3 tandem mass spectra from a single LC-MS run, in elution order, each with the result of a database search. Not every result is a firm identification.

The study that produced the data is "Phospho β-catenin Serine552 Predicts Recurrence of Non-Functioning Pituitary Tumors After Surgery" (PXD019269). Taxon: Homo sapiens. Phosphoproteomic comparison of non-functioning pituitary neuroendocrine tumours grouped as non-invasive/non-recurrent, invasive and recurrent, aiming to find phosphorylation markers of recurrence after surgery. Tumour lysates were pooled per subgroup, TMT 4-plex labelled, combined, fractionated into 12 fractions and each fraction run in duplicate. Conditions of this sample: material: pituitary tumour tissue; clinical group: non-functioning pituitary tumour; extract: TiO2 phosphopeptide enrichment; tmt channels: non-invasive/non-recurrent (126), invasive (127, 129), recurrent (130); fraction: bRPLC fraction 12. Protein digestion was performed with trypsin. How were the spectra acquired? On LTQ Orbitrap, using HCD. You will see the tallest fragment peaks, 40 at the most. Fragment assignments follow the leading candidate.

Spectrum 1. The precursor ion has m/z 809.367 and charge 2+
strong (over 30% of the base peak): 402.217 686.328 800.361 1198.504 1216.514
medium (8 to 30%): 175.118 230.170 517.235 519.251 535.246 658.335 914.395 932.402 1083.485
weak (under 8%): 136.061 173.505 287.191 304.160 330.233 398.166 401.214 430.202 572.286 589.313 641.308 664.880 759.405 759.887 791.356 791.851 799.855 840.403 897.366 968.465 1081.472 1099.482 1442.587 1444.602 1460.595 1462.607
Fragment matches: no ion series assigned
Best match: no reliable match
Precursor neutral mass: 1616.719 Da

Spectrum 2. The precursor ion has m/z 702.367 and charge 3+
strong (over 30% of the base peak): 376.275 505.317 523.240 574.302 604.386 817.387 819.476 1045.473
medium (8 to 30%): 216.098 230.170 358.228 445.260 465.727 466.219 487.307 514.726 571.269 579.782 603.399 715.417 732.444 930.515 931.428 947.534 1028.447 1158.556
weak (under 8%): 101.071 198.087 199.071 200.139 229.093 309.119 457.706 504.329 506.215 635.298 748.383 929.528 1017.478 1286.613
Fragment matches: 376.275 y1 +K[+229.1629], 505.317 y2 +Q[+0.9840], 604.386 y3 +V, 732.444 y4 +Q, 819.476 y5 +S, 947.534 y6 +Q, 358.228 b1 +[+229.1629]-Q, 445.260 b2 +S, 574.302 b3 +E, 817.387 b5 +EN, 931.428 b6 +N, 1045.473 b7 +N, 1158.556 b8 +L, 1286.613 b9 +Q, 487.307 y2-H2O, 715.417 y4-NH3, 929.528 y6-H2O, 930.515 y6-NH3, 1028.447 b7-NH3, 1017.478 a7, 198.087 int QS-H2O, 216.098 int QS, 229.093 int NN, 101.071 imm(Q), 230.170 intact tag
Best match: [+229.1629]-QSEENNNLQSQVQ[+0.9840]K[+229.1629]
Reliability: 0.98
Runners-up: none in contention
Protein: Retrotransposon-derived protein PEG10 (PEG10, Q86TG7); Position in protein: 23-36; Taxon: Homo sapiens; Precursor neutral mass: 2104.079 Da

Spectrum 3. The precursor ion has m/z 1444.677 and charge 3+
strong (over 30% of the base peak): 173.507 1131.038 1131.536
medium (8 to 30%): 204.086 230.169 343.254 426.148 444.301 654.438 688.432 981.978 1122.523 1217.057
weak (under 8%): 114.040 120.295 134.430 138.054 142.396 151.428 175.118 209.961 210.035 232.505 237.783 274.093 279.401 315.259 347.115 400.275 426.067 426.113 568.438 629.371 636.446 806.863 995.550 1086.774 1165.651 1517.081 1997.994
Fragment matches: 175.118 y1 +R, 688.432 y6, 1131.038 y19²⁺, 1217.057 y21²⁺ +GD, 343.254 b1 +[+229.1629]-L, 444.301 b2 +T, 654.438 b4 +PL, 995.550 b7 +PED, 1122.523 y19-NH3²⁺, 315.259 a1, 230.169 intact tag, 1131.536 y19²⁺ 13C
Best match: [+229.1629]-LTPLPEDNSMNVDQDGDPSDRMEVQEQEEDISSLIR selected as M+1
Reliability: 0.60
Runners-up: none in contention
Precursor neutral mass: 4331.009 Da (M+1 peak)